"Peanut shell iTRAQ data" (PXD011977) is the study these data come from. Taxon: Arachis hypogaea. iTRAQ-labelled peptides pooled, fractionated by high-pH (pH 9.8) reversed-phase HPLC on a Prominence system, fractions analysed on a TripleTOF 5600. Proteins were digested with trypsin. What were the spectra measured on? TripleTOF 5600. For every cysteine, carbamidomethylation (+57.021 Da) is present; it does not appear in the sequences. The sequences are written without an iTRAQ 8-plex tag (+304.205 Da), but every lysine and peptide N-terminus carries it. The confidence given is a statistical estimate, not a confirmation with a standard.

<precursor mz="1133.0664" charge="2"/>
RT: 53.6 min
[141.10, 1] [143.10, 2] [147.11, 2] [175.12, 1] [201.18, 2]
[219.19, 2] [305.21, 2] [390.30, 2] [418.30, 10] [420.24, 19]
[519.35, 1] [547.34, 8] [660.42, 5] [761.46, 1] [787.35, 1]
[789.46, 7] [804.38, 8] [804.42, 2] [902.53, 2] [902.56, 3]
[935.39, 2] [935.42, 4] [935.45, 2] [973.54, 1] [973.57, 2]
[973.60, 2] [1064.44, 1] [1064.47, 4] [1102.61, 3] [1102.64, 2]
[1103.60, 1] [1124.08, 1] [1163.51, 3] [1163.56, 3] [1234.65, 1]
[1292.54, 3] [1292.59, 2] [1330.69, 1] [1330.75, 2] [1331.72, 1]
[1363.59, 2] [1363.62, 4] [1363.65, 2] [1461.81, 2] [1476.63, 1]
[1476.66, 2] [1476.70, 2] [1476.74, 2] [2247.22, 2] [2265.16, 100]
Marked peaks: 2265.16 [precursor], 418.30 [b1], 804.38 [y7], 547.34 [b2], 789.46 [b4], 660.42 [b3], 1363.62 [y12], 935.42 [y8], 1064.47 [y9], 902.56 [b5], 1476.70 [y13], 973.60 [b6], 1292.59 [y11], 1461.81 [b10], 390.30 [a1], 1330.75 [b9], 1102.64 [b7], 175.12 [y1], 1124.08 [precursor-H2O 2+], 787.35 [y7-NH3]
Plausible peptides:
1) LEIELAEVEMPGLMACR (confidence 99%)
Modified residues: only the fixed ones; Chemical formula: C90[13C]7H165N24[15N]O30S3; Calculated monoisotopic mass: 2264.1522 Da; Precursor mass error: -15.0 ppm; Matched intensity: 71%; Protein: Adenosylhomocysteinase (Ahy_B03g061767, A0A444ZRU7); Protein's organism: Arachis hypogaea; Order not shown by the fragments: P11-C16